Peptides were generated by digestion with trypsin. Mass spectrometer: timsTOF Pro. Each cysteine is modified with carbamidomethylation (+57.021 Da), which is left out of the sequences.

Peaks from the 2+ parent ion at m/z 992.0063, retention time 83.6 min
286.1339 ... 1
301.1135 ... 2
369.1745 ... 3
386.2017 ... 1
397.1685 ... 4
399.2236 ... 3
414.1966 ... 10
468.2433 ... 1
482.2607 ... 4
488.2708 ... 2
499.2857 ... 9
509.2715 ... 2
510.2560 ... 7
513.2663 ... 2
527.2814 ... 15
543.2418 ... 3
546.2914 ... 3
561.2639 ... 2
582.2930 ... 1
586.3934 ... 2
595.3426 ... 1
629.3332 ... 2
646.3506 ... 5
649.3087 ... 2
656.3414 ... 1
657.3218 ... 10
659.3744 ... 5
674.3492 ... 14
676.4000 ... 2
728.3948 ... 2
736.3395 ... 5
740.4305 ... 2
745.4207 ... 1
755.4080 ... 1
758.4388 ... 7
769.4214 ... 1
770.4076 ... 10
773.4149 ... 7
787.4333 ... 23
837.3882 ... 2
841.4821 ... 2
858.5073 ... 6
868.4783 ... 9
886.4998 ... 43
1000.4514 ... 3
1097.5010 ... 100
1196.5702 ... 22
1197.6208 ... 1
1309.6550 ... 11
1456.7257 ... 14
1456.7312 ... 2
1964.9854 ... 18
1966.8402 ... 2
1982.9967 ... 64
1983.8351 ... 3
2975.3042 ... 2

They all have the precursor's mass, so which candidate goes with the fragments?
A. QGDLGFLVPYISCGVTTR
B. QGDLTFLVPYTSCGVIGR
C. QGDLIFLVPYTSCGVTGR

Candidate C: QGDLIFLVPYTSCGVTGR.

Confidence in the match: 99%
Matched peaks: 301.1135 b3; 386.2017 a4; 397.1685 b4-17; 399.2236 GDLI internal; 414.1966 b4; 499.2857 a5; 509.2715 b5-18; 510.2560 b5-17; 527.2814 b5; 646.3506 a6; 649.3087 y6; 656.3414 b6-18; 657.3218 b6-17; 674.3492 b6; 736.3395 y7; 769.4214 b7-18; 770.4076 b7-17; 787.4333 b7; 837.3882 y8; 858.5073 a8; 886.4998 b8; 1000.4514 y9; 1097.5010 y10; 1196.5702 y11; 1309.6550 y12; 1456.7257 y13; 1982.9967 prec